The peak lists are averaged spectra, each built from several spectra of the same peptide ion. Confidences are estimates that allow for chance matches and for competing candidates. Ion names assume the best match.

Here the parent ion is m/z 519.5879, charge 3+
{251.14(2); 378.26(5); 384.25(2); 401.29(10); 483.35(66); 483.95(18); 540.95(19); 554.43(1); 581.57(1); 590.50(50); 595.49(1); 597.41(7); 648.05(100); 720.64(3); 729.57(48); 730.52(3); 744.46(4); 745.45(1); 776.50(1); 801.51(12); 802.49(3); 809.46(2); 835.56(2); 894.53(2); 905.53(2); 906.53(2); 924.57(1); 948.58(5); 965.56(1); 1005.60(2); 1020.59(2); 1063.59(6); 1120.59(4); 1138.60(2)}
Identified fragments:
401.29 → y3+
965.56 → y8+
483.35 → y8++
540.95 → y9++
590.50 → y10++
648.05 → y11++
729.57 → y12++
378.26 → b3+
384.25 → y3-NH3+
597.41 → y5-NH3+
744.46 → y6-NH3+
801.51 → y7-NH3+
948.58 → y8-NH3+
1063.59 → y9-NH3+
745.45 → y6-NH3+ M+1
802.49 → y7-NH3+ M+1
Candidate peptides:
* VYDVDFGFGRPER (secure, 99%)
Elemental formula: C71H101N19O21
Theoretical neutral mass: 1555.7419 Da
Backbone bonds with an ion: 6 of 12
Order not fixed by the main ion series: F6-R10, P11-R13

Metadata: Sample origin: Zea mays. Peptide fragmentation: HCD. Fragments were measured at unit resolution, so match them within 0.5 m/z.